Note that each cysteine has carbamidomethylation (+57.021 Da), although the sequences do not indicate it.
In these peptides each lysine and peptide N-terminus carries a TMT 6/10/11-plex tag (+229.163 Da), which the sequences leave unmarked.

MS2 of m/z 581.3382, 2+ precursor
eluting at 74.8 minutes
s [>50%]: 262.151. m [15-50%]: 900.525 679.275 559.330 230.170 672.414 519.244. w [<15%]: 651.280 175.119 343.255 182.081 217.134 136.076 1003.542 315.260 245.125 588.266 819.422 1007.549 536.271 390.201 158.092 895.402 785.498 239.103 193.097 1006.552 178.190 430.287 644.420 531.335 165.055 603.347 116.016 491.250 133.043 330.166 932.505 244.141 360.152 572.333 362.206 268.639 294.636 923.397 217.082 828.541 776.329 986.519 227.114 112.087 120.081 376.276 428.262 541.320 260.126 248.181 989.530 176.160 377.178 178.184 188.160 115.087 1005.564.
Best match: ISEIIDSR 99%
Modified residues: only the fixed ones
Theoretical neutral mass: 1160.6604 Da
Precursor error: +1.3 ppm
Cleavages seen: 7 of 7
Protein: Phosphatidylinositol 3-kinase regulatory subunit alpha (PIK3R1, P27986)
Protein positions: 535-542
Precursor neutral mass: 1160.662 Da
Residues the ladder does not order: none
Peak identities: y1 = 175.12, y2 = 262.15, y3 = 377.18, y5 = 603.35, y7 = 819.42, b1 = 343.26, b2 = 430.29, b3 = 559.33, b4 = 672.41, b5 = 785.50, b6 = 900.53, y1-NH3 = 158.09, y2-H2O = 244.14, y2-NH3 = 245.13, y3-NH3 = 360.15, b3-H2O = 541.32, a1 = 315.26, a3 = 531.34, a4 = 644.42, p-H2O++ = 572.33, int. SE = 217.08, int. SEI = 330.17, imm(R-NH3) = 112.09, intact tag = 230.17

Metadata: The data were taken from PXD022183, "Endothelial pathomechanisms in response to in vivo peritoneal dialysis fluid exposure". Organism of origin: Homo sapiens. For digestion, trypsin was used. The instrument was Q Exactive, and the fragmentation method was HCD.